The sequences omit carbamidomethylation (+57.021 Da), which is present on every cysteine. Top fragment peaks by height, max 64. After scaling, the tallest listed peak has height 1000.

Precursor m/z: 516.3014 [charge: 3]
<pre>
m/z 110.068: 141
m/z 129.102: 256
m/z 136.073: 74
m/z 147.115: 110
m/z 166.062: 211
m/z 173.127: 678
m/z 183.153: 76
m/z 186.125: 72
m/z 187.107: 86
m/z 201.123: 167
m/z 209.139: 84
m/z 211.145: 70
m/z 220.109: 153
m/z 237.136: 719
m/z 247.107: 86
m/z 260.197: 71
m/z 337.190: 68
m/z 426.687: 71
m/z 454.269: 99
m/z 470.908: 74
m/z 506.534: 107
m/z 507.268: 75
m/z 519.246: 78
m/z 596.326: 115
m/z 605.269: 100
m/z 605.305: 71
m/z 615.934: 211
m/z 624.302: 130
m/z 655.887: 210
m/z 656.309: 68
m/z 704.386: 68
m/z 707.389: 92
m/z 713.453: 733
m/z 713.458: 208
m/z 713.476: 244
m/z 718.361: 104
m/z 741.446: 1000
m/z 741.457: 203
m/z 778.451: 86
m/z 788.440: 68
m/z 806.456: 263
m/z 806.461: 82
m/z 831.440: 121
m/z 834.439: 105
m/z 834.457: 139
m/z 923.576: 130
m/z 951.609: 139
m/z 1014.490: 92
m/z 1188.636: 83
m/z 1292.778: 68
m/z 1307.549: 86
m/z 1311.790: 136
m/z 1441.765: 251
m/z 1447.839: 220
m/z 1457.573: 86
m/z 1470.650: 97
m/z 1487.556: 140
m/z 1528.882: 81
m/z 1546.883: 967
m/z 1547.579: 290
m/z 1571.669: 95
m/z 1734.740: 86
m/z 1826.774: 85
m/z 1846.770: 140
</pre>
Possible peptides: {"VHSS(fo)GKPIPASVVLK": "40%", "VHS(fo)SGKPIPASVVLK": "40%", "VHSSGKPIPAS(fo)VVLK": "5%"}
Measured neutral mass: 1545.882 Da
Fragment assignments (top candidate):
129.102,y1-18
147.115,y1
209.139,a2
237.136,b2
260.197,y2
454.269,int PASVV
624.302,b6
655.887,y13^2
713.453,y7
806.456,a8
834.439,b8
923.576,y9
1188.636,b12
1292.778,y13-18
1447.839,y14

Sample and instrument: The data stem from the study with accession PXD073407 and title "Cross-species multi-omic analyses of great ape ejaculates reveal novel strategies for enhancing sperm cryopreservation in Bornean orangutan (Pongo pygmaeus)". Organisms in this study: Pan troglodytes and Pongo pygmaeus. Enzyme: trypsin. MS used: Orbitrap Fusion.